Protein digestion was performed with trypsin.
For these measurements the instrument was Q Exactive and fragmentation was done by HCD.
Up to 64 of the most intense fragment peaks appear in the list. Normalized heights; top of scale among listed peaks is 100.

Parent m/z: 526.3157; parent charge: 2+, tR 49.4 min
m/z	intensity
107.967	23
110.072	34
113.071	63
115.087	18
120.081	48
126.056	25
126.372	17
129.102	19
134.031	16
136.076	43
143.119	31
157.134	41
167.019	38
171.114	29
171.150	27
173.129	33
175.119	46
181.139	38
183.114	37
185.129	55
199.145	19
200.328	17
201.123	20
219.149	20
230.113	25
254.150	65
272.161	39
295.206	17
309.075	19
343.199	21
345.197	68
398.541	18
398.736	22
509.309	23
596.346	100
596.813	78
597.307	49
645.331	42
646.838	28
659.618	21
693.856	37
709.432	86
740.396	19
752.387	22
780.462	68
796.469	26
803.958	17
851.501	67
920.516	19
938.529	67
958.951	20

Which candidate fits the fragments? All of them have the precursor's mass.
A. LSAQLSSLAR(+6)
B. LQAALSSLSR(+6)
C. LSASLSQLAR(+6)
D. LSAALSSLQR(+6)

D
Matched ions (b and y): 6 for A, 2 for B, 6 for C and 10 for D.

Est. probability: 99%
Explained peaks:
y1 181.139
y4 509.309
y5 596.346
y6 709.432
y7 780.462
y8 851.501
y9 938.529
b2 201.123
b3 272.161
b4 343.199
y9-H2O 920.516
b2-H2O 183.114
b3-H2O 254.150
a2 173.129
int(SAA) 230.113